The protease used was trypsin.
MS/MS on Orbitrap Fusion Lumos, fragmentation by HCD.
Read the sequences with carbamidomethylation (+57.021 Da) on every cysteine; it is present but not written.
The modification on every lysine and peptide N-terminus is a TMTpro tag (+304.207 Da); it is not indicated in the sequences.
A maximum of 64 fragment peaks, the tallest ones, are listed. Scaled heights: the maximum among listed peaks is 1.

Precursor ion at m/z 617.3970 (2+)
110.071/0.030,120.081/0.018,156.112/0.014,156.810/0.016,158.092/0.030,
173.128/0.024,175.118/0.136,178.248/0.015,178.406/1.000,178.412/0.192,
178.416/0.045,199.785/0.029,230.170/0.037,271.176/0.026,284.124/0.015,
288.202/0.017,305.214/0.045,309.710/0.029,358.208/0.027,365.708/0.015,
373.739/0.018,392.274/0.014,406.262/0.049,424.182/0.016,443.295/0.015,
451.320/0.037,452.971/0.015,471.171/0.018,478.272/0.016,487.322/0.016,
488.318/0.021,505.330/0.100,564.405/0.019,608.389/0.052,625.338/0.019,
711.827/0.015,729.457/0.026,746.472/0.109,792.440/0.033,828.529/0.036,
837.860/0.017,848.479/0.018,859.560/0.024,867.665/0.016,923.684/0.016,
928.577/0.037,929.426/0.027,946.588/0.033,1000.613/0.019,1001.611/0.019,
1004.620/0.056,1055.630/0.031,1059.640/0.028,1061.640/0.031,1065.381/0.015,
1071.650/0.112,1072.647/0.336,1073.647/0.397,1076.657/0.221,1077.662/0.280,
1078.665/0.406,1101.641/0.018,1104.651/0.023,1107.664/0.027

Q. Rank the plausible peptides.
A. TVLQLSLR (confidence 99%)

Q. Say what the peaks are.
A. 158.09 [y1-NH3] | 175.12 [y1] | 271.18 [y2-NH3] | 288.20 [y2] | 305.21 [whole tag] | 358.21 [y3-NH3] | 406.26 [b1] | 487.32 [b2-H2O] | 488.32 [y4] | 505.33 [b2] | 608.39 [precursor-H2O++] | 729.46 [y6] | 746.47 [b4] | 828.53 [y7] | 859.56 [b5] | 928.58 [b6-H2O] | 946.59 [b6]

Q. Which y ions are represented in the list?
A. y1, y2, y4, y6 and y7.

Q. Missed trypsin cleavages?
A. No.

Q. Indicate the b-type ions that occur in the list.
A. b1, b2, b4, b5 and b6.

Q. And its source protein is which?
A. Serine/threonine-protein kinase VRK1 (VRK1, Q99986), residues 153 to 160.